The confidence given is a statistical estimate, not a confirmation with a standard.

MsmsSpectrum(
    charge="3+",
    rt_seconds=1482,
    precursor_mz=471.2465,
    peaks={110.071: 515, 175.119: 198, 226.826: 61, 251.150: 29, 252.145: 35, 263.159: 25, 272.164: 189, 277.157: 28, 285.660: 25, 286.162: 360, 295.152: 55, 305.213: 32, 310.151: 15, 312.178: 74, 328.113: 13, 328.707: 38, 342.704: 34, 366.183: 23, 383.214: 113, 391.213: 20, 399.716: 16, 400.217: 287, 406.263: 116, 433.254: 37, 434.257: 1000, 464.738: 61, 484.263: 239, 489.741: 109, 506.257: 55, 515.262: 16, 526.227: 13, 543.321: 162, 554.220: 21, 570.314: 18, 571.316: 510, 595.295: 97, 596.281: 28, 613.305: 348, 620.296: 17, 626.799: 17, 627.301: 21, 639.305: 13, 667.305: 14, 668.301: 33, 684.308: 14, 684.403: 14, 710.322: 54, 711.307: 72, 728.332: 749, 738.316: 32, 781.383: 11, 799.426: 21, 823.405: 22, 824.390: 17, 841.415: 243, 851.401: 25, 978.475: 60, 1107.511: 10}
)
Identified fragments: 175.12 [y1 +R]; 312.18 [y2 +H]; 383.21 [y3 +A]; 484.26 [y4 +T]; 613.31 [y5 +E]; 728.33 [y6 +D]; 841.42 [y7 +L]; 978.48 [y8 +H]; 489.74 [y8 2+]; 434.26 [b1 +[+304.2071]-E]; 571.32 [b2 +H]; 286.16 [b2 2+]; 684.40 [b3 +L]; 342.70 [b3 2+]; 799.43 [b4 +D]; 400.22 [b4 2+]; 464.74 [b5 2+ +E]; 515.26 [b6 2+ +T]; 295.15 [y2-NH3]; 595.30 [y5-H2O]; 596.28 [y5-NH3]; 710.32 [y6-H2O]; 711.31 [y6-NH3]; 823.41 [y7-H2O]; 824.39 [y7-NH3]; 277.16 [b2-H2O 2+]; 391.21 [b4-H2O 2+]; 506.26 [b6-H2O 2+]; 406.26 [a1]; 543.32 [a2]; 251.15 [internal HL]; 310.15 [internal TAH]; 110.07 [imm. H]; 305.21 [intact tag]
Possible identities:
1) [+304.2071]-EHLDETAHR (99%)
Molecular formula: C53[13C]7H95N17[15N]2O20 | Error: +0.0 ppm | Bonds covered: 8 of 8 | Observed mass: 1410.718 Da | Order not fixed by the main ion series: none

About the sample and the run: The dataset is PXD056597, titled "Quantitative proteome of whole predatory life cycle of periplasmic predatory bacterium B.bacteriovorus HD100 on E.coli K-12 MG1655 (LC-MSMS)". The sample was sourced from Bdellovibrio bacteriovorus HD100. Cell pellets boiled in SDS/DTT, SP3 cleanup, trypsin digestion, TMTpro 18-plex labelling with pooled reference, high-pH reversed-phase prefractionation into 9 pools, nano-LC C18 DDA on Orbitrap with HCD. For digestion, trypsin was used. Instrument: Orbitrap Fusion Lumos.